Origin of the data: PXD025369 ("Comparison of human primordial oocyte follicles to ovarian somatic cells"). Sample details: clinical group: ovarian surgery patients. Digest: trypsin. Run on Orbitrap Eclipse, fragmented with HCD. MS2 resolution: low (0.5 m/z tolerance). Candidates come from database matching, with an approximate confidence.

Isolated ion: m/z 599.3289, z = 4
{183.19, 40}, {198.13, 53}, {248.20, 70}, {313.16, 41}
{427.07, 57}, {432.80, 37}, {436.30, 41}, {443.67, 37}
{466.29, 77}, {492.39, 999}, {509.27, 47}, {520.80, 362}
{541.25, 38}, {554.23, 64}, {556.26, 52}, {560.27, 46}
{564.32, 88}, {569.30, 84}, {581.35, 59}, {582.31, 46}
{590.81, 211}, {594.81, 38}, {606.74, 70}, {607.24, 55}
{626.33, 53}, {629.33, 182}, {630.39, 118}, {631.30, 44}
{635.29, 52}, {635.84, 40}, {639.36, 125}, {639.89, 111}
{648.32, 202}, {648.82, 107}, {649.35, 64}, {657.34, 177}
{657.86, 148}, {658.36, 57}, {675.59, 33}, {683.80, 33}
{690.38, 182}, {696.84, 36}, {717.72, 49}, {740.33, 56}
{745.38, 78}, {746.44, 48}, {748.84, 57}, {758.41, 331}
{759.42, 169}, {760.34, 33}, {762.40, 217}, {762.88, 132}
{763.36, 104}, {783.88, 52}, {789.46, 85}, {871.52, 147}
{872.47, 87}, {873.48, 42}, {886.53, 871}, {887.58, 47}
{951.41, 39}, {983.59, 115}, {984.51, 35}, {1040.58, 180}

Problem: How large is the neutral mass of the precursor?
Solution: It comes to 2393.286 Da, via (m/z − 1.00728) × 4.

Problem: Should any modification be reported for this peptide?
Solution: Nope.

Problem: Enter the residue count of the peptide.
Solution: 19 residues long.

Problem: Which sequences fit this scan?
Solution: IRLQAYHTQTTPLIEYYRK [99%]

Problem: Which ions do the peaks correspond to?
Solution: 466.29 y3, 629.33 y4, 758.41 y5, 871.52 y6, 745.38 b6, 983.59 b8, 492.39 b8^2, 657.34 b11^2, 762.40 b13^2, 740.33 y5-H2O, 564.32 b5-H2O, 648.32 b11-H2O^2, 746.44 b6 isotope, 759.42 y5 isotope, 872.47 y6 isotope

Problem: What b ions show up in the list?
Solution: b6, b8, b11 and b13.

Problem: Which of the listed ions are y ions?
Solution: y3, y4, y5 and y6.

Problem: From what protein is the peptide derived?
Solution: Adenylate kinase 2, mitochondrial (AK2, P54819), residues 185 to 203.

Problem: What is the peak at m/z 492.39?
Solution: The peak at m/z 492.39 comes from b8^2, that is, the first 8 residues (IRLQAYHT), charge 2+.